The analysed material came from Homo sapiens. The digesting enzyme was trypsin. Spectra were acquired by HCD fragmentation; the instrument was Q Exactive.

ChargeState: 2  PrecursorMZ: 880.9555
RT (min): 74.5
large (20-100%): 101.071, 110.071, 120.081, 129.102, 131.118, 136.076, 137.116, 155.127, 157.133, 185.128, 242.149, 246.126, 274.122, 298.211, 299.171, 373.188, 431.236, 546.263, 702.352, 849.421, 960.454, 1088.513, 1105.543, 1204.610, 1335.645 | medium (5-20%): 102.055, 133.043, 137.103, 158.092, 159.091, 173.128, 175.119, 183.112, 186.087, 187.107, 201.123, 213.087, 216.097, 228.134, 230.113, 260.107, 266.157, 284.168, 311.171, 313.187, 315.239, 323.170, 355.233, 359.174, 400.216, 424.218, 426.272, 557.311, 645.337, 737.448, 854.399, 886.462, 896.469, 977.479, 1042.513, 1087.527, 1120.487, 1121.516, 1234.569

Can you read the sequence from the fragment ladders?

Precursor m/z = 880.9555, charge = 2+, neutral mass = 1759.896 Da.

The y-ion series, read from the C-terminus, with a start of 19.018 (water plus a proton):
y1 155.127: +136.109 = K(+8.01)
y2 284.168: +129.041 = E
y3 431.236: +147.068 = F
y4 546.263: +115.027 = D
y5 645.337: +99.074 = V
y6 702.352: +57.015 = G
y7 849.421: +147.069 = F
y8 977.479: +128.058 = Q
y9 1105.543: +128.064 = Q
y10 1204.610: +99.067 = V
y11 1335.645: +131.035 = M
The whole peptide (MH+) lies 425.26 above the last y ion, matching a stretch that the mass alone does not identify

b ions in order from the N-terminus, measured from a proton (1.007):
b2 185.128: +184.121 = a mass that would fit A + L/I
b3 298.211: +113.083 = L/I
b4 426.272: +128.061 = Q
b5 557.311: +131.039 = M

From these steps alone: <184.121>LQMVQQFGVDFEK[Label:13C(6)15N(2)]. Leu and Ile weigh the same, so both are written L.

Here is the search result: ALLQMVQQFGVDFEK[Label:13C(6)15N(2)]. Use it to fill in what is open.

184.121 = AL (calculated 184.121)
The peptide's calculated mass is 1759.906 Da.

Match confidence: probable
Marked peaks:
101.071,imm Q
102.055,imm E
120.081,imm F
137.116,y1-H2O
155.127,y1
157.133,a2
185.128,b2
228.134,internal VQ
242.149,internal LQ
260.107,internal QM
266.157,y2-H2O
284.168,y2
298.211,b3
355.233,internal LLQ
359.174,internal QMV
373.188,internal LQM
426.272,b4
431.236,y3
546.263,y4
557.311,b5
645.337,y5
702.352,y6
849.421,y7
960.454,y8-NH3
977.479,y8
1087.527,y9-H2O
1088.513,y9-NH3
1105.543,y9
1204.610,y10
1335.645,y11